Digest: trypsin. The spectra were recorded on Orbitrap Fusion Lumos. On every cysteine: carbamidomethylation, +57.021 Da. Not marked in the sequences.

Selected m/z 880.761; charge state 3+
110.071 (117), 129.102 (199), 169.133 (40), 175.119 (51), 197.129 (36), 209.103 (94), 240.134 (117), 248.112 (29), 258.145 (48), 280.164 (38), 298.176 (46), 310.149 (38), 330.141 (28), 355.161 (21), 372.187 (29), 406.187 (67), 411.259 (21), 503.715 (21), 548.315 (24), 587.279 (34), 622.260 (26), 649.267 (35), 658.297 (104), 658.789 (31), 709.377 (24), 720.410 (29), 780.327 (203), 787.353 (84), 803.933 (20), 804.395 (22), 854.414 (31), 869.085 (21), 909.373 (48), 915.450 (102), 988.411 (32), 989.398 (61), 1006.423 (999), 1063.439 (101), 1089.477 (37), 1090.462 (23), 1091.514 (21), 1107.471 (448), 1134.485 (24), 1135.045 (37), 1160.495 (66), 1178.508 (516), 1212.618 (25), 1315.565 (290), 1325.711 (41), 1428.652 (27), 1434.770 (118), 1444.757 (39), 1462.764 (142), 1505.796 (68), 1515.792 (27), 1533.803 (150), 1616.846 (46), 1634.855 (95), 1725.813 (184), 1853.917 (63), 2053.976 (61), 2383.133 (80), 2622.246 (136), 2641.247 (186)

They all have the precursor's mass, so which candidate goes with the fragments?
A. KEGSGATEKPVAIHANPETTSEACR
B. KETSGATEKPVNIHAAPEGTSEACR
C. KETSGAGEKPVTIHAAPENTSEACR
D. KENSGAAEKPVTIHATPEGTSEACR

Selected: D, KENSGAAEKPVTIHATPEGTSEACR. Per candidate, the matched b and y ions number 6 for A, 10 for B, 7 for C and 26 for D.

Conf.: 99%
Annotation:
mz,ion
175.119,y1+
406.187,y3+
622.260,y5+
780.327,y7+
909.373,y8+
1006.423,y9+
503.715,y9++
1107.471,y10+
1178.508,y11+
1315.565,y12+
1428.652,y13+
1725.813,y16+
1853.917,y17+
2053.976,y19+
1135.045,y22++
2383.133,y23+
258.145,b2+
372.187,b3+
587.279,b6+
787.353,b8+
915.450,b9+
1212.618,b12+
1325.711,b13+
1462.764,b14+
1533.803,b15+
1634.855,b16+
988.411,y9-H2O+
989.398,y9-NH3+
1160.495,y11-H2O+
854.414,y16-H2O++
240.134,b2-H2O+
355.161,b3-NH3+
1444.757,b14-H2O+
1515.792,b15-H2O+
1616.846,b16-H2O+
1434.770,a14+
1505.796,a15+
169.133,int. PV-CO
197.129,int. PV
209.103,int. HA
280.164,int. PVT-H2O
298.176,int. PVT
310.149,int. HAT
330.141,int. NSGA
411.259,int. PVTI
548.315,int. PVTIH
110.071,immonium H